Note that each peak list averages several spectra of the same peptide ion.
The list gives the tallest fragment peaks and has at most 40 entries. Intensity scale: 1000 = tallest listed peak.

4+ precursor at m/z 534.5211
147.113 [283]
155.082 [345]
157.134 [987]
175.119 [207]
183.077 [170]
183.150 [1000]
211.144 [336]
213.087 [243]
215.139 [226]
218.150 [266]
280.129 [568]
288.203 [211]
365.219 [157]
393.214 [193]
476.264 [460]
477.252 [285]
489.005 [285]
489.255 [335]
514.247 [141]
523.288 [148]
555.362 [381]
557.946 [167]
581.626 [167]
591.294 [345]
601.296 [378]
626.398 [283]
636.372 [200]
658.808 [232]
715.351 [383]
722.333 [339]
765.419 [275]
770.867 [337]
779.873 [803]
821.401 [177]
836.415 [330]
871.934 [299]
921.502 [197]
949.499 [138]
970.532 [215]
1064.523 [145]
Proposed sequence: E(-18.01)APLAIELDHDKVMNMQAK, probability 0.99
Intensity explained: 67%
Protein: Large ribosomal subunit protein bL25 (rplY, P68919)
Residues: 35-53
Protein's organism: Escherichia coli
Order not shown by the fragments: E1-A2, M16-Q17
Assignments: 147.113 y1, 218.150 y2, 477.252 y4, 591.294 y5, 722.333 y6, 821.401 y7, 949.499 y8, 1064.523 y9, 601.296 y10(2+), 658.808 y11(2+), 715.351 y12(2+), 779.873 y13(2+), 836.415 y14(2+), 557.946 y14(3+), 871.934 y15(2+), 581.626 y15(3+), 489.005 y17(4+), 183.077 b2, 280.129 b3, 393.214 b4, 770.867 y13-H2O(2+), 155.082 a2, 365.219 a4, 183.150 PL-CO internal, 211.144 PL internal, 489.255 y17(4+) iso1

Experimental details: The material is from Escherichia coli. Acquired with HCD fragmentation.